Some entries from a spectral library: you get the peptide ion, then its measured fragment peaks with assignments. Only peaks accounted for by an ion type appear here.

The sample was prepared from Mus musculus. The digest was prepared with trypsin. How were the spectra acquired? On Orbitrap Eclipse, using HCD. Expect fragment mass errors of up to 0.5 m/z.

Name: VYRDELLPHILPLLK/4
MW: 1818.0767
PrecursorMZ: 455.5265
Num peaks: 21
235.1 7 a2
260.2 6 y2
417.4 10 y7^2+
466.0 27 y8^2+
470.4 9 y4
471.5 1 y4 M+1
522.5 2 y9^2+
574.2 100 y14^3+
583.3 10 y5
618.9 2 b10^2+
663.4 5 b5
664.3 2 b5 M+1
675.3 10 b11^2+
696.7 9 y6
697.6 2 y6 M+1
776.4 6 b6
777.2 2 b6 M+1
833.6 6 y7
889.4 4 b7
890.5 1 b7 M+1
930.6 5 y8
Probability correct: 99%

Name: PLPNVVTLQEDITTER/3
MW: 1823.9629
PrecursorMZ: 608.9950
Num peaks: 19
183.2 33 a2
211.2 11 b2
405.3 32 y3
422.2 16 b4
496.3 17 y8^2+
506.4 100 y4
521.3 56 b5
522.4 11 b5 M+1
619.4 53 y5
620.5 64 b6
621.6 9 b6 M+1
703.4 47 b7-18
721.5 36 b7
734.4 87 y6
735.4 31 y6 M+1
863.5 93 y7
864.3 25 y7 M+1
991.5 81 y8
992.5 24 y8 M+1
Probability correct: 99%

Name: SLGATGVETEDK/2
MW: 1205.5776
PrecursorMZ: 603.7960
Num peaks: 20
201.2 21 b2
230.2 3 a3
258.2 20 b3
262.1 3 y2
329.2 6 b4
391.1 3 y3
412.3 3 b5-18
487.1 2 b6
492.3 9 y4
594.9 13 prec-18^2+
621.3 10 y5
720.2 5 y6
777.5 24 y7
860.4 4 y8-18
861.3 2 y8-18 M+1
878.6 37 y8
949.5 8 y9
988.5 9 y10-18
1006.5 100 y10
1007.5 10 y10 M+1
Probability correct: 99%

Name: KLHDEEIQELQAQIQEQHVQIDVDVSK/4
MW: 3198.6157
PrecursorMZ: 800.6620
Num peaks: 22
234.2 20 y2
242.1 18 b2
333.1 13 y3
433.4 22 b7^2+
448.5 16 y4
497.5 64 b8^2+
547.3 13 y5
562.0 100 b9^2+
570.4 15 y10^2+
618.6 32 b10^2+
662.6 12 y6
682.7 76 b11^2+
752.4 29 b6
753.3 11 b6 M+1
763.1 39 y13^2+
819.4 64 y14^2+
865.3 33 b7
866.5 21 b7 M+1
883.9 50 y15^2+
967.2 21 b16^2+
993.6 27 b8
994.4 18 b8 M+1
Probability correct: 99%

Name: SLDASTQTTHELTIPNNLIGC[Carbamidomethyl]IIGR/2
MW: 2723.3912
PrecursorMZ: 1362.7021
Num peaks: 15
201.1 32 b2
232.2 39 y2
298.1 30 b3-18
316.1 66 b3
345.3 27 y3
369.3 17 b4-18
387.3 28 b4
575.4 30 b6
618.3 39 y5
675.5 100 y6
788.4 29 y7
804.4 20 b8
888.3 37 b9-17
1024.6 30 b10-18
1042.5 71 b10
Probability correct: 99%

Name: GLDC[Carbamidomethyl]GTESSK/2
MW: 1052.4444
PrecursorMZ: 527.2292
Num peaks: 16
234.2 5 y2
268.1 4 b3-18
286.2 11 b3
321.1 11 y3
428.3 4 b4-18
442.2 8 y8^2+
446.2 3 b4
450.3 8 y4
551.3 8 y5
590.3 5 y6-18
608.3 44 y6
750.3 2 y7-18
768.3 35 y7
769.1 6 y7 M+1
865.4 12 y8-18
883.3 100 y8
Probability correct: 99%